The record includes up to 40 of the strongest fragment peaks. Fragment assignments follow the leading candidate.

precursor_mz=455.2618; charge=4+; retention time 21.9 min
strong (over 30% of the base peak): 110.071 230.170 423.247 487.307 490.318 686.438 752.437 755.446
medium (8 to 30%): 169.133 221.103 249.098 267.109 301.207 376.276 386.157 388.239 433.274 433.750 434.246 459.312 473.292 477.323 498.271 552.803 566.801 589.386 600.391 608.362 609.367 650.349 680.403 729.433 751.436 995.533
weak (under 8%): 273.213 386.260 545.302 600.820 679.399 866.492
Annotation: y1 +K[TMT6plex] (376.276); y2 +N (490.318); y3 +V (589.386); y4 +P (686.438); y7++ +HEH (545.302); b2 +[TMT6plex]-TG (388.239); b3 +V (487.307); b4 +I (600.391); b5 +E (729.433); b6 +H (866.492); b6++ (433.750); b7 +E (995.533); b7++ (498.271); b8++ +H (566.801); y2-NH3 (473.292); y8-H2O++ (600.820); a3 (459.312); internal-EH-H2O (249.098); internal-EH (267.109); immonium H (110.071); intact tag (230.170)
Leading candidate: [TMT6plex]-TGVIEHEHPVNK[TMT6plex] - near certain
Modifications: a TMT 6/10/11-plex tag on the N-terminus and a TMT 6/10/11-plex tag on K12; Molecular formula: C75[13C]8H134N20[15N]2O23; Error: -1.1 ppm; Matched intensity: 56%; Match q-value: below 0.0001; From protein: PID domain-containing protein (DAB2, A0ABI8A4X8); Organism: Felis catus; Order not fixed by the main ion series: T1-G2

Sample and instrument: The sample under study is from Felis catus. Recorded for this sample: material: kidney medulla. The peptides result from digestion with trypsin. Data were collected on Orbitrap Fusion Lumos.